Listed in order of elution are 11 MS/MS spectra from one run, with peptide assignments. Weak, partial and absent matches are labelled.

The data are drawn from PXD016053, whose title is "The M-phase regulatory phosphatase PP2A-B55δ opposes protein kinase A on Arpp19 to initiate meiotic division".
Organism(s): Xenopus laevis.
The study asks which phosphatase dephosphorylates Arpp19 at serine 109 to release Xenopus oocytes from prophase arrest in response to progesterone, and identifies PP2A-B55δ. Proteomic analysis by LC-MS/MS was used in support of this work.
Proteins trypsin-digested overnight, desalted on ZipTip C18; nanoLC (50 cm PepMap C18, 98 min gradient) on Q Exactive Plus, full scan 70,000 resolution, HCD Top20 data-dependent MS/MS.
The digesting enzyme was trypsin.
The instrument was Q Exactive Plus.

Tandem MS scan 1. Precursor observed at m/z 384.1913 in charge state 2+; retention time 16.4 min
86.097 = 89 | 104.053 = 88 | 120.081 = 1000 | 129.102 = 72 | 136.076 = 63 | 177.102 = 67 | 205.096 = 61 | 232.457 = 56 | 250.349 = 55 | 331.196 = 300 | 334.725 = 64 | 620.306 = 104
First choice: FGMTPSK (0.60)
Annotation: 120.081 = immonium F, 331.196 = y3+, 620.306 = y6+, 104.053 = immonium M, 129.102 = y1-H2O+, 177.102 = a2+, 205.096 = b2+

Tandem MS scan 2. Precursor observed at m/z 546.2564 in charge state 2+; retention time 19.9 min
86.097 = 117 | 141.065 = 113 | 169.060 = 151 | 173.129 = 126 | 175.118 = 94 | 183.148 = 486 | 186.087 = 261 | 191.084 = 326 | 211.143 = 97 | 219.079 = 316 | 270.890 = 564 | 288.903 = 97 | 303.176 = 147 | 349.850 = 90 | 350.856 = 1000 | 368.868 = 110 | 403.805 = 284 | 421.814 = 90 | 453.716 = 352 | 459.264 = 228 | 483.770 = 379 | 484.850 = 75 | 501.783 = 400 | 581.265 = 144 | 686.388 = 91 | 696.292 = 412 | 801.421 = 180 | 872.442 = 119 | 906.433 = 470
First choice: GQPIDYDGAR (0.80)
Annotation: 906.433 = y8+, 696.292 = y6+, 453.716 = y8++, 186.087 = b2+, 169.060 = b2-NH3+, 303.176 = y3+, 581.265 = y5+, 86.097 = immonium L/I, 175.118 = y1+

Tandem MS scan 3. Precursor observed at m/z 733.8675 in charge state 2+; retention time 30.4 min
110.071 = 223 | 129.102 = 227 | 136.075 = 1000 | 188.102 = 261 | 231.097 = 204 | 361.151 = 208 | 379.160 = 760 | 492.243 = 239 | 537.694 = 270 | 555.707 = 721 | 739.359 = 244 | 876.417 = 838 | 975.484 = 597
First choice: NTYLVHLTCSSTK (0.90)
Annotation: 136.075 = immonium Y, 876.417 = y8+, 379.160 = b3+, 975.484 = y9+, 188.102 = a2+, 739.359 = y7+, 492.243 = b4+, 129.102 = y1-H2O+, 110.071 = immonium H, 361.151 = b3-H2O+

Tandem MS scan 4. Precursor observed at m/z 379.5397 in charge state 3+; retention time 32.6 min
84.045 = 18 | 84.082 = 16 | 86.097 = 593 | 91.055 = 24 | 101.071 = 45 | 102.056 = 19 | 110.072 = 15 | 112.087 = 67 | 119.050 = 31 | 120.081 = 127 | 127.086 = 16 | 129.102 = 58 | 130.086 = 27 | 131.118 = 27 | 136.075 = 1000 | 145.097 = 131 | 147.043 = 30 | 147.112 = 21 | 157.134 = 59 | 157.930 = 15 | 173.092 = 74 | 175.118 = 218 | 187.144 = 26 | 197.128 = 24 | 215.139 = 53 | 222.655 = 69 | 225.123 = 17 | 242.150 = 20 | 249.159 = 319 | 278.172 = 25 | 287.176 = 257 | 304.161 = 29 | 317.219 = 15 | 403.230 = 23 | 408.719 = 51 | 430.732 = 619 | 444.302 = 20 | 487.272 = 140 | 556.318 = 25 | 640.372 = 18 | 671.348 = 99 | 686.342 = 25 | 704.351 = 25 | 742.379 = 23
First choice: unidentified

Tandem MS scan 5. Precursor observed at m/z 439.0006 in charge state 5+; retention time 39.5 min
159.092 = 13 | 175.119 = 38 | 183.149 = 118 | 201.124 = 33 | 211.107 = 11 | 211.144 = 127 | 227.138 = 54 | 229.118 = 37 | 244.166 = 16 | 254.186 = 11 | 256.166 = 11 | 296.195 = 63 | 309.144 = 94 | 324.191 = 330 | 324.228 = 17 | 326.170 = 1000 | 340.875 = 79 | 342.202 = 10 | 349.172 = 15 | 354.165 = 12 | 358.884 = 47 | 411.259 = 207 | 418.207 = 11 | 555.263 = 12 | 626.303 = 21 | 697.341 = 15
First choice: none found

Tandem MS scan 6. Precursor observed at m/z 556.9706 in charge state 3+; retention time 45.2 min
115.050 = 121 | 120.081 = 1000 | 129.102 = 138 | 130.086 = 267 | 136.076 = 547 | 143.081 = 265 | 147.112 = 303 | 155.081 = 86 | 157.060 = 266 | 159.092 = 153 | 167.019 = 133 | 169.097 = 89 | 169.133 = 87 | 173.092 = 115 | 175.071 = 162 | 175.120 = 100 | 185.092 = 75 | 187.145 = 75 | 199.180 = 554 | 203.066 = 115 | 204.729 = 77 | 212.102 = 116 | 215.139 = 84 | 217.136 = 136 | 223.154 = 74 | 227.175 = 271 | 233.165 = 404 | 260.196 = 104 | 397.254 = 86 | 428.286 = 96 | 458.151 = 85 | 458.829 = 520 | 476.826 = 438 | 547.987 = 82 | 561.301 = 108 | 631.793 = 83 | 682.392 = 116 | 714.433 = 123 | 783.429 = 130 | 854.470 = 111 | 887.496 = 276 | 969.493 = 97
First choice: IIQTLMDATGEVHIK (0.99)
Annotation: 199.180 = a2+, 147.112 = y1+, 227.175 = b2+, 130.086 = y1-NH3+, 129.102 = y1-H2O+, 783.429 = y7+, 682.392 = y6+, 854.470 = y8+, 260.196 = y2+, 969.493 = y9+, 397.254 = y3+

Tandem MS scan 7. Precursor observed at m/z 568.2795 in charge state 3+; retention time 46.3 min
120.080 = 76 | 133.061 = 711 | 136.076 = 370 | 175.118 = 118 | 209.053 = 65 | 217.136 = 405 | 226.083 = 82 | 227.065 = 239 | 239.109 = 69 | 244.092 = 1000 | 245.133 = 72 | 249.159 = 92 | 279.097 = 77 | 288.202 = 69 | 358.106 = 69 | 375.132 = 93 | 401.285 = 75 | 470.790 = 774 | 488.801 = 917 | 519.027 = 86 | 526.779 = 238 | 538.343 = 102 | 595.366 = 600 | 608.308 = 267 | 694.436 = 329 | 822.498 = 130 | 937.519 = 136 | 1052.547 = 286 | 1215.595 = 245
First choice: no confident match

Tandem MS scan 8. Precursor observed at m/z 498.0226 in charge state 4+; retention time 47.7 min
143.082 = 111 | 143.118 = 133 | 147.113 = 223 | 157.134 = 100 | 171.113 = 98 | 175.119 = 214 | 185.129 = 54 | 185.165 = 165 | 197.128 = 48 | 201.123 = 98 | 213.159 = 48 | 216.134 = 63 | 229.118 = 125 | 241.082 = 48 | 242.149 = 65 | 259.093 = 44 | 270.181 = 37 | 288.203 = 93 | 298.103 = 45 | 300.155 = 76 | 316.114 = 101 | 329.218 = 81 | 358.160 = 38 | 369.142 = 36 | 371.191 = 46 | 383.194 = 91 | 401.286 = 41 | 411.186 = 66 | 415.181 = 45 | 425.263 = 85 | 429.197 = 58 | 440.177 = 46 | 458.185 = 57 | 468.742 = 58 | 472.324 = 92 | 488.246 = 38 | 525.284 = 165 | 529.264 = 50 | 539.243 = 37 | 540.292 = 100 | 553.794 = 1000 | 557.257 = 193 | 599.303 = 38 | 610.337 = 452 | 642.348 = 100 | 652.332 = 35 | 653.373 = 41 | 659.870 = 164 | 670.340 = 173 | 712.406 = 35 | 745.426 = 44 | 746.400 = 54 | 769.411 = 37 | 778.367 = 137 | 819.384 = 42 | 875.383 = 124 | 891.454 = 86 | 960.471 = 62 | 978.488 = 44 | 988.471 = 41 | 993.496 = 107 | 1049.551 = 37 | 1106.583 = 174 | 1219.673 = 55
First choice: LGQLQETLGDFKEQLAAK (0.85)
Annotation: 553.794 = y10++, 610.337 = y11++, 147.113 = y1+, 1106.583 = y10+, 525.284 = y9++, 143.118 = a2+, 642.348 = y6-NH3+, 171.113 = b2+, 201.123 = y2-NH3+, 1219.673 = y11+, 371.191 = int LQE, 1049.551 = y9+, 652.332 = b6-NH3+

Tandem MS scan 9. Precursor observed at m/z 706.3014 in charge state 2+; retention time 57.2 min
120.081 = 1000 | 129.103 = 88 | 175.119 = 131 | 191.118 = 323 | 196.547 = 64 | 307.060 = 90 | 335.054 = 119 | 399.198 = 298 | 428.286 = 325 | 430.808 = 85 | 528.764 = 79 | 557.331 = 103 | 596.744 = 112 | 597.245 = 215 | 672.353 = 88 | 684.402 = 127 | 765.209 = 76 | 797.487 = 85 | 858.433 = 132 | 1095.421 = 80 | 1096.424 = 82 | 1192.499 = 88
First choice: no reliable match

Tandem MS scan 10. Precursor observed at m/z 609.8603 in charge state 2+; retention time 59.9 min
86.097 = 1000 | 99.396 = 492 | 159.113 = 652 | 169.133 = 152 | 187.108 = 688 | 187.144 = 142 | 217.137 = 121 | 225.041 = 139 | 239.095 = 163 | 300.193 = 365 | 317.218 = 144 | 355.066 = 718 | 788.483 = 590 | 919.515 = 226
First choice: unassigned

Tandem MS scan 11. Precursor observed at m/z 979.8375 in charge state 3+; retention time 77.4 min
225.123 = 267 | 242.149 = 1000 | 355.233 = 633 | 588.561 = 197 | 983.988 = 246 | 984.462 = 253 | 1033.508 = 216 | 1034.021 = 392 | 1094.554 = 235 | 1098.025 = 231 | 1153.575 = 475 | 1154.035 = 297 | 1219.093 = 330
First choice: LQLFIQEVNNSVEEISHQALQNMPR (0.90)
Annotation: 242.149 = b2+, 355.233 = b3+, 225.123 = b2-NH3+, 983.988 = y17++, 1094.554 = y9+, 1098.025 = y19++, 1033.508 = y18++